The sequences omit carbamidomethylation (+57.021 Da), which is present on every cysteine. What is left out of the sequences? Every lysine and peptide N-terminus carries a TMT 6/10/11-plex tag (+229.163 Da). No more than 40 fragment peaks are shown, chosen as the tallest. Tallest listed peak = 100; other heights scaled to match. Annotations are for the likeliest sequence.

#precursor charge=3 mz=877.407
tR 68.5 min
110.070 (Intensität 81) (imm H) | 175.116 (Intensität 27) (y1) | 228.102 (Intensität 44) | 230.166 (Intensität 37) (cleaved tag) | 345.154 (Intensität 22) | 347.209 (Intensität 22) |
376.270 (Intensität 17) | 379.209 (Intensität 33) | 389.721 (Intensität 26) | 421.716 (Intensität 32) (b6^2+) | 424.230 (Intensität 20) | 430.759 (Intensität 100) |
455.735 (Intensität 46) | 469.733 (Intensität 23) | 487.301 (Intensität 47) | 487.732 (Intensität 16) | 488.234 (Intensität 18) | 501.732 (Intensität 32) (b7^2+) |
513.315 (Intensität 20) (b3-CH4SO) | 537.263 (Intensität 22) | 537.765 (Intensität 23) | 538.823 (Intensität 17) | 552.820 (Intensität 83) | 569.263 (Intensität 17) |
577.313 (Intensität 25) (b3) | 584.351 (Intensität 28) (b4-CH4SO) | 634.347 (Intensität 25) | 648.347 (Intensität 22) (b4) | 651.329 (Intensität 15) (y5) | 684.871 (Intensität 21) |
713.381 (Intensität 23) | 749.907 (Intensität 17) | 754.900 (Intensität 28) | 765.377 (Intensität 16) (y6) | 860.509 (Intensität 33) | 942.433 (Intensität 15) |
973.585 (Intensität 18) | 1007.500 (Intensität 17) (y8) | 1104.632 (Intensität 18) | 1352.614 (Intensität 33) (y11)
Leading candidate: TVM[+15.9949]AHGCYLSEEELNIFSER (90%)
PTMs: oxidation on M3; Share of listed intensity explained: 33%; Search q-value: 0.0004; Protein match: Guanine deaminase (Gda, Q9R111); Protein's organism: Mus musculus

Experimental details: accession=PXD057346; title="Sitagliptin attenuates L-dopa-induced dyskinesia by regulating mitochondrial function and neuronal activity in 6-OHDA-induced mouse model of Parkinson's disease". This sample is of Mus musculus origin. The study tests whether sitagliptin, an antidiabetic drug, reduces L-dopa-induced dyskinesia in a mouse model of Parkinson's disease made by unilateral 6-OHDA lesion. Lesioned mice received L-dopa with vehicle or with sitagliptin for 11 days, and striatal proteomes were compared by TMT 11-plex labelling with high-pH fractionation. Experimental condition: run type: fraction series; material: striatum; mixed conditions: vehicle + L-dopa and sitagliptin + L-dopa; fraction: fraction 11. Proteolysis was carried out with trypsin. The instrument in this experiment was Orbitrap Exploris 240; ions were fragmented by HCD.